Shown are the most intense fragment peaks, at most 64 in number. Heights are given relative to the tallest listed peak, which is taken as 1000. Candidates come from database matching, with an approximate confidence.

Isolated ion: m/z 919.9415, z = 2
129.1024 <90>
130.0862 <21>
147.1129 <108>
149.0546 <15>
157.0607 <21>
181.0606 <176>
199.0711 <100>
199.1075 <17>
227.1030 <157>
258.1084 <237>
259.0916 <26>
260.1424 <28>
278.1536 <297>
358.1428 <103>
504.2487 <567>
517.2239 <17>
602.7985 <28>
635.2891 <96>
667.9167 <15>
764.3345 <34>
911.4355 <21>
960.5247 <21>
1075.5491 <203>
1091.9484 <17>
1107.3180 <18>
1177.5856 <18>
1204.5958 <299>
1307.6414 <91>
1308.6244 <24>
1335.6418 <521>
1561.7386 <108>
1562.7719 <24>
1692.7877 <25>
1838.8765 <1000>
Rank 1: IGNSRFTLADEMPEMK - 0.90
Calculated monoisotopic mass: 1837.8703 Da; Precursor error: -1.0 ppm; Explained intensity: 84%; Backbone bonds with an ion: 6 of 15; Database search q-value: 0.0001; Order not shown by the fragments: I1-A9, P13-E14
Explained peaks:
129.1024 <90> (y1-H2O+)
130.0862 <21> (y1-NH3+)
147.1129 <108> (y1+)
149.0546 <15> (unknown)
157.0607 <21> (unknown)
181.0606 <176> (unknown)
199.0711 <100> (unknown)
199.1075 <17> (PE-CO internal)
227.1030 <157> (PE internal)
258.1084 <237> (unknown)
259.0916 <26> (unknown)
260.1424 <28> (y2-H2O+)
278.1536 <297> (y2+)
358.1428 <103> (EMP internal)
504.2487 <567> (y4+)
517.2239 <17> (unknown)
602.7985 <28> (b11++)
635.2891 <96> (y5+)
667.9167 <15> (unknown)
764.3345 <34> (y6+)
911.4355 <21> (precursor-NH3++)
960.5247 <21> (b9+)
1075.5491 <203> (b10+)
1091.9484 <17> (unknown)
1107.3180 <18> (unknown)
1177.5856 <18> (unknown)
1204.5958 <299> (b11+)
1307.6414 <91> (a12+)
1308.6244 <24> (unknown)
1335.6418 <521> (b12+)
1561.7386 <108> (b14+)
1562.7719 <24> (unknown)
1692.7877 <25> (b15+)
1838.8765 <1000> (precursor+)

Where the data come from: The biological material was derived from Nitrososphaera viennensis EN76. Sample details: strain: EN76; material: cells; treatment: copper limitation (TETA chelator); time: 13 days; extract: TRIzol protein extract. Proteins were cut into peptides with trypsin. Instrument = Q Exactive Plus. Fragment m/z values are singly charged equivalents where a charge could be assigned, and as recorded otherwise.